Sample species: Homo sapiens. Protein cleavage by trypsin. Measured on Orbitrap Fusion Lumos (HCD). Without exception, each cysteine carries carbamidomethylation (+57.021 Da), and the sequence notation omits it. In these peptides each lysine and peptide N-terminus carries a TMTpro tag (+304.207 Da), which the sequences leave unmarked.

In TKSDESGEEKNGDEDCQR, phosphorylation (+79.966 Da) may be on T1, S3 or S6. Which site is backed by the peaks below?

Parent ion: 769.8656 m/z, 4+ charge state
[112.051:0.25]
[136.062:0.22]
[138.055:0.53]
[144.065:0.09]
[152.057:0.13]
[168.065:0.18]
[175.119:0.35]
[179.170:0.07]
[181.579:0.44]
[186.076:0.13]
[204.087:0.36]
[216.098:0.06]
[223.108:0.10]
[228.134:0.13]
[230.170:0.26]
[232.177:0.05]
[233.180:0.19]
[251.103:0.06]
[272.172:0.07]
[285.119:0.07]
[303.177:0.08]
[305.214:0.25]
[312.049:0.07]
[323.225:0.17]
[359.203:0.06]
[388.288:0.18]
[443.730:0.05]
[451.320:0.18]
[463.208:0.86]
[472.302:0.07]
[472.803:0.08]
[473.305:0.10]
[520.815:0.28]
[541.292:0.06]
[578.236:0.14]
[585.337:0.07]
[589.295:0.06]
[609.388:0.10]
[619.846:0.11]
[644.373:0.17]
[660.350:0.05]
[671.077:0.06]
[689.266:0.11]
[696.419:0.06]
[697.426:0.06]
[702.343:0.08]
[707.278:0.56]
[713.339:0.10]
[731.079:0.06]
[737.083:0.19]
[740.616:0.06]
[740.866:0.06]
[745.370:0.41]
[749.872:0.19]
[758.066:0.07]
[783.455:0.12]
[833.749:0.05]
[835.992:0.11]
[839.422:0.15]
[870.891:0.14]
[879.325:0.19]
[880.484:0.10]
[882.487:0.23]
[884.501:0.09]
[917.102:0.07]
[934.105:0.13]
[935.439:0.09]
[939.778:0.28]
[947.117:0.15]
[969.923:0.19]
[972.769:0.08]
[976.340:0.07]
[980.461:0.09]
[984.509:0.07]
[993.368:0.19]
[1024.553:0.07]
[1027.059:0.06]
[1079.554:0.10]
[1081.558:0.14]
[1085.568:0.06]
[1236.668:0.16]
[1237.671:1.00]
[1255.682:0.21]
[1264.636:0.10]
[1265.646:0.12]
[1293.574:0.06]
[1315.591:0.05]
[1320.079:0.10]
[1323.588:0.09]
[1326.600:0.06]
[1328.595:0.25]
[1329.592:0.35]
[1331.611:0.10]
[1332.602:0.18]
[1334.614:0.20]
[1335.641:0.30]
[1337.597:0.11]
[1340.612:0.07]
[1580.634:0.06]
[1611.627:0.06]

Supporting ion data: b4^2 at 520.815 and b5^2 at 585.337. Fit: S6, not S3. Take b4^2 at 520.815 and b5^2 at 585.337: this evidence fits S6 and not T1. The modification lies on S6, hence TKSDES[+79.9663]GEEKNGDEDCQR.

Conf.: confident
Interpreted peaks:
y1 175.119
y2 303.177
cleaved tag 305.214
y3 463.208
b4^2 520.815
y4 578.236
b5^2 585.337
b6-H3PO4^2 619.846
y5-H2O 689.266
y5 707.278
y9^2 713.339
precursor-H3PO4^4 745.370
y12^2 870.891
y7 879.325
y14-H3PO4^2 969.923
y8-NH3 976.340
y8 993.368